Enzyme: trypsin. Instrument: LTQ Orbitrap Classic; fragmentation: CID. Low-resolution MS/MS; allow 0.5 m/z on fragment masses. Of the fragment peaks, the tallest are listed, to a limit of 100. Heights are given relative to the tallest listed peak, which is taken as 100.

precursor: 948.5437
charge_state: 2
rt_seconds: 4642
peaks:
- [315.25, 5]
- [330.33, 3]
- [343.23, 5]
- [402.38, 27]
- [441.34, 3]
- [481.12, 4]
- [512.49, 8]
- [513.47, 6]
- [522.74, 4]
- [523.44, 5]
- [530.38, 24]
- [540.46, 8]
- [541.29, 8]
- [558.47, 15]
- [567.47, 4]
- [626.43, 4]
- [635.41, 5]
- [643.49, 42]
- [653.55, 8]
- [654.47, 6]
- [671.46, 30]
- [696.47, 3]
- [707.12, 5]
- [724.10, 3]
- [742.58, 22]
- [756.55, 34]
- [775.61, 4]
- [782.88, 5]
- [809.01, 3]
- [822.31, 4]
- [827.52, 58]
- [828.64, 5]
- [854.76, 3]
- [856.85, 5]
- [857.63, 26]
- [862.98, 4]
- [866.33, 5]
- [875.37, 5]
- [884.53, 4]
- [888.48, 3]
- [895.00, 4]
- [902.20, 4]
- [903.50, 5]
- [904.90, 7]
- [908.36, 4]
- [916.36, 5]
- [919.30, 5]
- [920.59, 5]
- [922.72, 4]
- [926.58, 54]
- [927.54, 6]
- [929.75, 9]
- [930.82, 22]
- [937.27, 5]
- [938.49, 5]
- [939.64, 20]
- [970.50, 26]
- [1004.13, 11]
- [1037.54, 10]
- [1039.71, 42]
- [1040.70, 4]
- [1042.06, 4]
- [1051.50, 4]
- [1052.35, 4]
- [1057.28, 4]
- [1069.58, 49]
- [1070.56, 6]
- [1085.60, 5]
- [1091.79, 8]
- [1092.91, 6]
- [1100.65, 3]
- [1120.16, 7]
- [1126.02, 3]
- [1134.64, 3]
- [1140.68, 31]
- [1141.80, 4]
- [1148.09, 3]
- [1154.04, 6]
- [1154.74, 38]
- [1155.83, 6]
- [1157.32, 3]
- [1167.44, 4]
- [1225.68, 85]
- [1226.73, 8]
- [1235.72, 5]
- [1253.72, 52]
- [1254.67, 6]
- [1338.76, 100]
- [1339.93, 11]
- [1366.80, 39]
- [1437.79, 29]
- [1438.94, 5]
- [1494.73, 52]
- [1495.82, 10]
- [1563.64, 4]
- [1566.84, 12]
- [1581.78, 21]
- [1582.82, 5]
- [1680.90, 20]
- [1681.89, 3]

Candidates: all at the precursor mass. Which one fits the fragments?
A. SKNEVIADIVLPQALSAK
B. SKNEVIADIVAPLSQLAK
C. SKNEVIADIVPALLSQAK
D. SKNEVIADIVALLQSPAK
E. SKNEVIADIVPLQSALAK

Answer: D
The b and y ions that match come to 18 for A, 20 for B, 19 for C, 28 for D and 20 for E.

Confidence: 99%
Labelled peaks: 315.25 y3, 330.33 b3, 402.38 y4, 441.34 b4-H2O, 530.38 y5, 558.47 b5, 626.43 y6-NH3, 643.49 y6, 653.55 b6-H2O, 671.46 b6, 742.58 b7, 756.55 y7, 827.52 y8, 828.64 y8 13C, 857.63 b8, 926.58 y9, 927.54 y9 13C, 939.64 prec-H2O++, 970.50 b9, 1039.71 y10, 1040.70 y10 13C, 1051.50 b10-H2O, 1069.58 b10, 1070.56 b10 13C, 1140.68 b11, 1141.80 b11 13C, 1154.74 y11, 1155.83 y11 13C, 1225.68 y12, 1226.73 y12 13C, 1235.72 b12-H2O, 1253.72 b12, 1254.67 b12 13C, 1338.76 y13, 1339.93 y13 13C, 1366.80 b13, 1437.79 y14, 1438.94 y14 13C, 1494.73 b14, 1495.82 b14 13C, 1566.84 y15, 1581.78 b15, 1582.82 b15 13C, 1680.90 y16, 1681.89 y16 13C